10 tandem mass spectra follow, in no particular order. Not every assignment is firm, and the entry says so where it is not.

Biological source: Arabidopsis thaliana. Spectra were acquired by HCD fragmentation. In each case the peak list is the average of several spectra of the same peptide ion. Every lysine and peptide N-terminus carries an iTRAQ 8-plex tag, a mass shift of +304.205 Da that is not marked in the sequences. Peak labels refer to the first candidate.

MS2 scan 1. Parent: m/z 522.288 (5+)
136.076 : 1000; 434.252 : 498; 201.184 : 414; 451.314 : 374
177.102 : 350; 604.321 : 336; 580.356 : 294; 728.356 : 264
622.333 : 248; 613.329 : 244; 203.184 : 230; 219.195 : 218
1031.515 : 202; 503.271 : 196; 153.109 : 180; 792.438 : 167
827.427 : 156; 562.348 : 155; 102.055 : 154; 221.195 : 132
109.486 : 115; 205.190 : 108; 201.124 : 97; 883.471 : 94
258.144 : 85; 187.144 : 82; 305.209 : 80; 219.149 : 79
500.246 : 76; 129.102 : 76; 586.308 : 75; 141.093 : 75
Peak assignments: 451.314 -> y1 | 580.356 -> y2 | 434.252 -> b1 | 622.333 -> b3 | 792.438 -> b5 | 883.471 -> b13++ | 562.348 -> y2-H2O | 503.271 -> b2-H2O | 604.321 -> b3-H2O | 500.246 -> LRDD internal | 102.055 -> immonium E | 136.076 -> immonium Y | 305.209 -> whole tag
Suggested sequence: ESTLGFVDLLRDDYVEK, probability 90%

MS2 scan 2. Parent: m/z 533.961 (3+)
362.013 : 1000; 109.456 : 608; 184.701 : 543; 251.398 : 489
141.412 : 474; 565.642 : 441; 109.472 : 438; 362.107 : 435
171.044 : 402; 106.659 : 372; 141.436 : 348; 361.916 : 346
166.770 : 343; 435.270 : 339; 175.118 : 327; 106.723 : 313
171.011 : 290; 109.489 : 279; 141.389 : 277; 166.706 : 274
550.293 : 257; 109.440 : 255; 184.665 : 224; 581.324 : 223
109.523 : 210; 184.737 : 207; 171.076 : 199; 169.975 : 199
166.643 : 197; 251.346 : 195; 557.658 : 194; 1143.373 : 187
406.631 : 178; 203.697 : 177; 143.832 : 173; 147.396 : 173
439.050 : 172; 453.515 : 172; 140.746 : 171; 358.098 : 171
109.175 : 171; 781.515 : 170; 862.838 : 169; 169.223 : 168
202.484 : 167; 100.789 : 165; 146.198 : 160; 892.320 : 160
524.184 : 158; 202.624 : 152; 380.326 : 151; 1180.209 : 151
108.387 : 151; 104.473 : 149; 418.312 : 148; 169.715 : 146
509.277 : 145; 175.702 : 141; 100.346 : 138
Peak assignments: 175.118 -> y1 | 435.270 -> y3 | 550.293 -> y4 | 581.324 -> b2
Suggested sequence: FEELNIDLFR, probability 90%

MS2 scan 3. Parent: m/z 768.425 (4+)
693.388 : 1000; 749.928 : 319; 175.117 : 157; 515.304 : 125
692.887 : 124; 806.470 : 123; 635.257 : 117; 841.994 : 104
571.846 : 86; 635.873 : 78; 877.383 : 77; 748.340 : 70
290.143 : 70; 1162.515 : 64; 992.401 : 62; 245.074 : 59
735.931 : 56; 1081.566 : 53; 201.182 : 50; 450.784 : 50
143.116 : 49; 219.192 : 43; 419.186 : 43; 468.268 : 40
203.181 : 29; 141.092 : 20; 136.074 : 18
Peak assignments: 175.117 -> y1 | 290.143 -> y2 | 419.186 -> y3 | 635.257 -> y5 | 748.340 -> y6 | 877.383 -> y7 | 992.401 -> y8 | 1162.515 -> y10 | 468.268 -> b1 | 450.784 -> b2++ | 515.304 -> b3++ | 571.846 -> b4++ | 635.873 -> b5++ | 693.388 -> b6++ | 749.928 -> b7++ | 806.470 -> b8++ | 841.994 -> b9++ | 245.074 -> DE internal | 136.074 -> immonium Y
Suggested sequence: YKELQDIIAILGLDELSEEDR, probability 99%

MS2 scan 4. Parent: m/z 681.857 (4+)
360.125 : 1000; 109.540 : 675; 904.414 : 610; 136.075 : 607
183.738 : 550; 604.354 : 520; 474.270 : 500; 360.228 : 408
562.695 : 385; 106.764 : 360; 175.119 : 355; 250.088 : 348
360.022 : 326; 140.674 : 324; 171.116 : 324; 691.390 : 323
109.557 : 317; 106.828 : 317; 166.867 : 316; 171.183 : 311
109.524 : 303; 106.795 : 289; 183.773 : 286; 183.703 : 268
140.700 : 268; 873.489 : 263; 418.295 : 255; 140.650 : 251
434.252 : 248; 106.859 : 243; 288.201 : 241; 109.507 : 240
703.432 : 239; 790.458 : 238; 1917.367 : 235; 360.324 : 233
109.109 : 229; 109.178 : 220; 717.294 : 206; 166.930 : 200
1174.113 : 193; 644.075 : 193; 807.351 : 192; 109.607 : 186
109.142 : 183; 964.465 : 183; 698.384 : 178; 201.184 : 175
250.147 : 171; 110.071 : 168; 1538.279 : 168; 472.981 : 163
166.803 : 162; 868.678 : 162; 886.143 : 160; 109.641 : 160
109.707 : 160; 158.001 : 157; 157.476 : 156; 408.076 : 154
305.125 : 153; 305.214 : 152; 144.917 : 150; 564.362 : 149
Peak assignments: 175.119 -> y1 | 288.201 -> y2 | 474.270 -> y4 | 904.414 -> y8 | 418.295 -> b1 | 691.390 -> b4 | 790.458 -> b5 | 873.489 -> b6-H2O | 305.214 -> whole tag
Suggested sequence: LGSEVTVVEFAGDIVPSMDGEIR, probability 90%

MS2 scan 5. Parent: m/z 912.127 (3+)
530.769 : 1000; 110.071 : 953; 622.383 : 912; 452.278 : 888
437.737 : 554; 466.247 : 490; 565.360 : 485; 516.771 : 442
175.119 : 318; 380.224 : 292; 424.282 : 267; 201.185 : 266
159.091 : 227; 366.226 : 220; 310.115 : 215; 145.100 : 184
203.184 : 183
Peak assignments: 175.119 -> y1 | 452.278 -> b1 | 565.360 -> b2 | 622.383 -> b3 | 380.224 -> b4++ | 437.737 -> b5++ | 466.247 -> b6++ | 530.769 -> b7++ | 424.282 -> a1 | 310.115 -> GHN[Deamidated] internal | 110.071 -> immonium H | 159.091 -> immonium W
Suggested sequence: FLGHN[Deamidated]GEINTIQGNLNWMQSR, probability 90%

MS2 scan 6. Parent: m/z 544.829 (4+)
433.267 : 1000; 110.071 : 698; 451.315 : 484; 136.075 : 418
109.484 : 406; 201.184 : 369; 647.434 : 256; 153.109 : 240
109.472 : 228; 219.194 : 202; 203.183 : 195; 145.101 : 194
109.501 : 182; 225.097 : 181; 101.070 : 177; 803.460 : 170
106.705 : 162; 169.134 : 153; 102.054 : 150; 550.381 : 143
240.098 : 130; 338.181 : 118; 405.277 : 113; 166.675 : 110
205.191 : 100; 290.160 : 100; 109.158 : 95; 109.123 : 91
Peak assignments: 451.315 -> y1 | 550.381 -> y2 | 647.434 -> y3 | 433.267 -> b1 | 405.277 -> a1 | 225.097 -> HS internal | 338.181 -> LHS internal | 101.070 -> immonium Q | 102.054 -> immonium E | 110.071 -> immonium H | 136.075 -> immonium Y
Suggested sequence: QIEQIYLHSLPVK, probability 90%

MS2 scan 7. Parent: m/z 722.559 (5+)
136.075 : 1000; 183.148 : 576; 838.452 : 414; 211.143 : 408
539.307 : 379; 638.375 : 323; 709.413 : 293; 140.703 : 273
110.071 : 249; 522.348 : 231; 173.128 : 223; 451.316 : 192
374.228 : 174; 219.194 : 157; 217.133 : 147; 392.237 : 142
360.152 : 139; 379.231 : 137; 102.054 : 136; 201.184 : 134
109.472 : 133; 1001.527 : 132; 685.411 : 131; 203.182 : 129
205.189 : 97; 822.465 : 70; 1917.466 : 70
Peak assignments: 451.316 -> y1 | 522.348 -> y2 | 685.411 -> y3 | 822.465 -> y4 | 392.237 -> b1 | 539.307 -> b2 | 638.375 -> b3 | 709.413 -> b4 | 838.452 -> b5 | 1001.527 -> b6 | 183.148 -> PI-CO internal | 211.143 -> PI internal | 360.152 -> DPF internal | 102.054 -> immonium E | 110.071 -> immonium H | 136.075 -> immonium Y
Suggested sequence: SFVAEYPIVSIEDPFDQDDWEHYAK, probability 90%

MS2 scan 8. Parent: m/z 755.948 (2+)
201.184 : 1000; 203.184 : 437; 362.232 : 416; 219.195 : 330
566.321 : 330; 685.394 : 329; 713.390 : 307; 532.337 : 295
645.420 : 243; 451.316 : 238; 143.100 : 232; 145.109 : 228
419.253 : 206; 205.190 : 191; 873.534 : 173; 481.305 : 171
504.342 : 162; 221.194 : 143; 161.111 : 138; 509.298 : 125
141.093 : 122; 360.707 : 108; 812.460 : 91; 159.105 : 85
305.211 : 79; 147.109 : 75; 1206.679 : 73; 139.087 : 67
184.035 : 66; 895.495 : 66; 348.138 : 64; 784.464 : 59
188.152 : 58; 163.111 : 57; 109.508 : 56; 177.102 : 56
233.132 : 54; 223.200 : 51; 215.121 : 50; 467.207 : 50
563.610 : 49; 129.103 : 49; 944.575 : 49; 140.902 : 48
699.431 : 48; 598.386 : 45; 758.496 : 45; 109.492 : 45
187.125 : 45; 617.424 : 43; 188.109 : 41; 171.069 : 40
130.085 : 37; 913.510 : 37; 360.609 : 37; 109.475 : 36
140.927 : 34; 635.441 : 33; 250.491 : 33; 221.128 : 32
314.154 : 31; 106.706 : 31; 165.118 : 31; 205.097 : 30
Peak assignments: 451.316 -> y1 | 598.386 -> y2 | 699.431 -> y3 | 362.232 -> b1 | 509.298 -> b2 | 566.321 -> b3 | 713.390 -> b4 | 812.460 -> b5 | 913.510 -> b6 | 895.495 -> b6-H2O | 481.305 -> a2 | 685.394 -> a4 | 784.464 -> a5 | 305.211 -> whole tag
Suggested sequence: GFGFVTFK, probability 99%

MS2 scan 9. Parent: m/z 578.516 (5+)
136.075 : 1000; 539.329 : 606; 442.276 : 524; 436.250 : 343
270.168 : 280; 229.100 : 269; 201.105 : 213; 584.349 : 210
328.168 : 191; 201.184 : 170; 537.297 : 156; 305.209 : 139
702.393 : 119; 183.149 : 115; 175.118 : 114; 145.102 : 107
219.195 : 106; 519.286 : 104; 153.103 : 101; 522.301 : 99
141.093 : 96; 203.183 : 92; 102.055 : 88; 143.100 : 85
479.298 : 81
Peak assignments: 175.118 -> y1 | 442.276 -> y4 | 539.329 -> y5 | 270.168 -> y5++ | 702.393 -> y6 | 436.250 -> b1 | 537.297 -> b2 | 584.349 -> b5++ | 522.301 -> y5-NH3 | 519.286 -> b2-H2O | 201.105 -> PM-CO internal | 229.100 -> PM internal | 328.168 -> PMV internal | 102.055 -> immonium E | 136.075 -> immonium Y | 305.209 -> whole tag
Suggested sequence: MTPTKPMVVETFSEYPPLGR, probability 90%

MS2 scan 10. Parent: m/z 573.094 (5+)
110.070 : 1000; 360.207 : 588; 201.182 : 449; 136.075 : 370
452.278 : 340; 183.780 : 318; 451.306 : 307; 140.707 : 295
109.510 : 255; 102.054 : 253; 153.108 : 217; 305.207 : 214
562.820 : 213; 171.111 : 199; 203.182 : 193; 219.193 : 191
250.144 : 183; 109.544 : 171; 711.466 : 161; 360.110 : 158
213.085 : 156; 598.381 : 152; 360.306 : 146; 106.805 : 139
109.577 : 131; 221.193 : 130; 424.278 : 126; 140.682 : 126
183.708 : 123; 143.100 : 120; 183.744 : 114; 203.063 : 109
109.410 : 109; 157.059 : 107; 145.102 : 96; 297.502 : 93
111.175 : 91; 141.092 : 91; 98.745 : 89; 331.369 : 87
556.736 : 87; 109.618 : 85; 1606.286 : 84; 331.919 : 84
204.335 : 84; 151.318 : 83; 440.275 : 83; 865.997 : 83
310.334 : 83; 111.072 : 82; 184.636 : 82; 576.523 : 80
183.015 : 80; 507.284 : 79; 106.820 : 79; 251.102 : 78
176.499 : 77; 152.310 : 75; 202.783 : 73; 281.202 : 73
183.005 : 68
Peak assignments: 451.306 -> y1 | 598.381 -> y2 | 711.466 -> y3 | 452.278 -> b1 | 424.278 -> a1 | 102.054 -> immonium E | 110.070 -> immonium H | 111.072 -> immonium H M+1
Suggested sequence: FESDETNGTAHFLEHMIFK, probability 60%